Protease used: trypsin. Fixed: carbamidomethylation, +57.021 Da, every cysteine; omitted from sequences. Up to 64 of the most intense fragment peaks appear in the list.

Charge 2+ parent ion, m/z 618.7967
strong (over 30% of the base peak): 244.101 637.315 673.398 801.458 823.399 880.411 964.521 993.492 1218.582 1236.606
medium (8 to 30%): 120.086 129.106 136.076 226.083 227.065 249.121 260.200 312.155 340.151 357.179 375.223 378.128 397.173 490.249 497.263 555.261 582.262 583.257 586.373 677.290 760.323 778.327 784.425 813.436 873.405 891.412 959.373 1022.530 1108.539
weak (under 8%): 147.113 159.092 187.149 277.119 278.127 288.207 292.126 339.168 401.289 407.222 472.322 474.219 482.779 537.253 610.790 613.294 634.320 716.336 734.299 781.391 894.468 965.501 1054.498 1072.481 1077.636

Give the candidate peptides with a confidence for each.
QDIGWFDDLK
Assignment confidence: 0.99
Alternative assignments: nothing close

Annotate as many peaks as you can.
147.113 [y1]; 260.200 [y2]; 375.223 [y3]; 490.249 [y4]; 637.315 [y5]; 823.399 [y6]; 880.411 [y7]; 993.492 [y8]; 497.263 [y8 2+]; 1108.539 [y9]; 244.101 [b2]; 357.179 [b3]; 129.106 [y1-H2O]; 226.083 [b2-H2O]; 227.065 [b2-NH3]; 339.168 [b3-H2O]; 340.151 [b3-NH3]; 397.173 [b4-NH3]; 582.262 [b5-H2O]; 583.257 [b5-NH3]; 959.373 [b8-H2O]; 1072.481 [b9-H2O]; 1236.606 [prec]; 378.128 [int. FDD]; 159.092 [W immonium]
Further peaks fit a co-eluting peptide: FEDGDLTLYQSNAILR (3+, m/z 618.98): 277.119 [b2]; 288.207 [y2]; 401.289 [y3]; 472.322 [y4]; 586.373 [y5]; 673.398 [y6]; 778.327 [b7]; 801.458 [y7]; 891.412 [b8]; 964.521 [y8]